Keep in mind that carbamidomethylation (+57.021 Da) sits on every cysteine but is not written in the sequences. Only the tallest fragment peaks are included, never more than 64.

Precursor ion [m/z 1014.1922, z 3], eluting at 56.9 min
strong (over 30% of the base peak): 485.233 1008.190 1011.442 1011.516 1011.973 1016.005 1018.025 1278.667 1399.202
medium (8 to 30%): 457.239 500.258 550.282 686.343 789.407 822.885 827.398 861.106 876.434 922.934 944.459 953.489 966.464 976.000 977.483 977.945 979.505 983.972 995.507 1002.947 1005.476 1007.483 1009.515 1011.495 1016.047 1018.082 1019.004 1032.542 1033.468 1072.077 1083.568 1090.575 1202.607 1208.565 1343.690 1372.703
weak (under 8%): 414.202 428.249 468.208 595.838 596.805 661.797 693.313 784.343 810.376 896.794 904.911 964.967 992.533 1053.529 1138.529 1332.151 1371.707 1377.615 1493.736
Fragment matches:
y9 789.407
y10 876.434
y11 977.483
y12 1090.575
y20 2+ 1016.047
y25 2+ 1278.667
y27 2+ 1371.707
b5 485.233
b8 784.343
b18 2+ 976.000
b19 2+ 1032.542
b28 2+ 1399.202
b5-NH3 468.208
a5 457.239
parent-H2O 3+ 1008.190
Putative peptide: IANGEPSDLICDRPISVLLTSSGTSGGVPK
Certainty: high, 90%
Chemical formula: C129H218N36O46S; Calculated mass: 3039.5547 Da; Precursor mass error: +0.0 ppm; Share of listed intensity explained: 33%; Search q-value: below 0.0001; Neutral mass: 3039.555 Da

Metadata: The sample is from Arabidopsis thaliana. Sample details: extract: IgG bead affinity purification, in-gel tryptic digest. Cleaved with trypsin. MS/MS acquired on maXis.